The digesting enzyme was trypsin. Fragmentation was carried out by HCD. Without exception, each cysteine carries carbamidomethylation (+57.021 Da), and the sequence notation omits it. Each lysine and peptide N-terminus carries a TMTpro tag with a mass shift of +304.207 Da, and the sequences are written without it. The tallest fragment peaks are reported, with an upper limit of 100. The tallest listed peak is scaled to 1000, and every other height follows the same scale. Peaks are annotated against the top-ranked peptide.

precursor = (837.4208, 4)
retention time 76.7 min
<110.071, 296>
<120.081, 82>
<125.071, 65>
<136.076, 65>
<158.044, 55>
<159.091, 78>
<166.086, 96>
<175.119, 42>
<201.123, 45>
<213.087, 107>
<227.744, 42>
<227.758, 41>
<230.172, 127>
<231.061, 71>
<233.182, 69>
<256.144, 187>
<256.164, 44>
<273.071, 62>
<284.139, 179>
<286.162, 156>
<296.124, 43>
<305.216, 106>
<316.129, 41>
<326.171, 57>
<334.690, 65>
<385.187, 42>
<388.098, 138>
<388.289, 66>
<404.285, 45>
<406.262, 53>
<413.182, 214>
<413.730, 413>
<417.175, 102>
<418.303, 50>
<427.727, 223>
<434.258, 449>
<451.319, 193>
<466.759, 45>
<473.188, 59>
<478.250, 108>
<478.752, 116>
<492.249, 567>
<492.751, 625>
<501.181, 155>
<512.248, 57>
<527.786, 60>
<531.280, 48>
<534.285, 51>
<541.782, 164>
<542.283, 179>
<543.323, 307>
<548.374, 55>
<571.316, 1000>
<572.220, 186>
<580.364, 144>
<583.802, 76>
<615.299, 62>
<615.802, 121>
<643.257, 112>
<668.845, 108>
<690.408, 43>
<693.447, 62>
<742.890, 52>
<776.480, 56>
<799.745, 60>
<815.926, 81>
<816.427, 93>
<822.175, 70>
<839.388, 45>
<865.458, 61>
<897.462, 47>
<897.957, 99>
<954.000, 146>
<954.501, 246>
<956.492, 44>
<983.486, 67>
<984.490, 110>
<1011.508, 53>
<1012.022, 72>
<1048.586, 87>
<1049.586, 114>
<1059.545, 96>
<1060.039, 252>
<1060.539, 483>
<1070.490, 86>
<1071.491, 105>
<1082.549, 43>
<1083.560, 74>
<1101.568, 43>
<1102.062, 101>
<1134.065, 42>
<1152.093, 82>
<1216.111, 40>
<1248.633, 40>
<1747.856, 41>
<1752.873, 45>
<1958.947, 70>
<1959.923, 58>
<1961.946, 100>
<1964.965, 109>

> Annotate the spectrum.
| m/z | ion |
|---|---|
| 110.07 | immonium H |
| 120.08 | immonium F |
| 136.08 | immonium Y |
| 159.09 | immonium W |
| 286.16 | b2++ |
| 305.22 | cleaved tag |
| 326.17 | internal-PDL |
| 334.69 | b3++ |
| 406.26 | a1 |
| 413.18 | internal-PWE |
| 427.73 | b4++ |
| 434.26 | b1 |
| 451.32 | y1 |
| 492.25 | b5++ |
| 492.75 | b5++ iso1 |
| 512.25 | internal-PWEV |
| 541.78 | b6++ |
| 542.28 | b6++ iso1 |
| 543.32 | a2 |
| 571.32 | b2 |
| 580.36 | y2 |
| 615.30 | b7++ |
| 693.45 | y3 |
| 983.49 | b5 |
| 1048.59 | y6 |
| 1049.59 | y6 iso1 |
| 1059.55 | y14++ |
| 1082.55 | b6 |

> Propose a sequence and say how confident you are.
EHPWEVM[Oxidation]PDLYFYRDPEEIEK
Match probability: 99%

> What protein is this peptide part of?
Small ribosomal subunit protein uS2B (RPSA2, A0A8I5KQE6), residues 192 to 212 (other genes whose proteins hold it: 1).

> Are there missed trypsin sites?
Yes: after R14 (1 in all).